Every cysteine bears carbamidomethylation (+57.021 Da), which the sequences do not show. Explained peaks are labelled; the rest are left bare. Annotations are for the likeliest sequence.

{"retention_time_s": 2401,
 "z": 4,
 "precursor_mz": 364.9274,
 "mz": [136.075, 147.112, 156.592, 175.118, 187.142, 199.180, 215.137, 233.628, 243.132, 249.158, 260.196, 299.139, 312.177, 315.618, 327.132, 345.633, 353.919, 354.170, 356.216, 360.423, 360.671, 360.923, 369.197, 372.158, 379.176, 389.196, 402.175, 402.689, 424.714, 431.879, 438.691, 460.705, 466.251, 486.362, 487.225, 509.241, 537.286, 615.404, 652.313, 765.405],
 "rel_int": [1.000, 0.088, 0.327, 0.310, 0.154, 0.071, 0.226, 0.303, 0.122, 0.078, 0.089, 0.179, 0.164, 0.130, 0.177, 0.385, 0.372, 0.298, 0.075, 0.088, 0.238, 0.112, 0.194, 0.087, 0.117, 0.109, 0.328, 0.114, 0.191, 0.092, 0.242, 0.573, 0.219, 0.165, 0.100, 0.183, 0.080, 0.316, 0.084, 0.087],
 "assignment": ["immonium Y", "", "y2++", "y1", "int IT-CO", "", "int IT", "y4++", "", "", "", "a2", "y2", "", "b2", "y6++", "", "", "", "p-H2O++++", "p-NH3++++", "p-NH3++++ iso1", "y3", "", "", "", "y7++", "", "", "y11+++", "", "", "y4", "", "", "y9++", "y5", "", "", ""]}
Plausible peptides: {"YYITIIDAPGHR with a calcium ion in place of two protons (+37.947 Da); the site is not settled": "probable"}
Protein match: Elongation factor 1-alpha (eef-1A.1, P53013) | Protein positions: 85-96 | Organism: Caenorhabditis elegans | Measured neutral mass: 1455.680 Da

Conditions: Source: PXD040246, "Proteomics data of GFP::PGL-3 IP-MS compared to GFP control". The sample was taken from Caenorhabditis elegans. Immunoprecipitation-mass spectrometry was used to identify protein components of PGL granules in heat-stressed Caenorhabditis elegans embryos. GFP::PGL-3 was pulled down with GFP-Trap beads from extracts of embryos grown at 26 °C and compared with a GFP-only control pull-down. Sample conditions: material: embryos; treatment: heat stress (26 °C); extract: GFP-Trap immunoprecipitation. Proteins were proteolysed with trypsin. The instrument in this experiment was Orbitrap Exploris 480; ions were fragmented by HCD.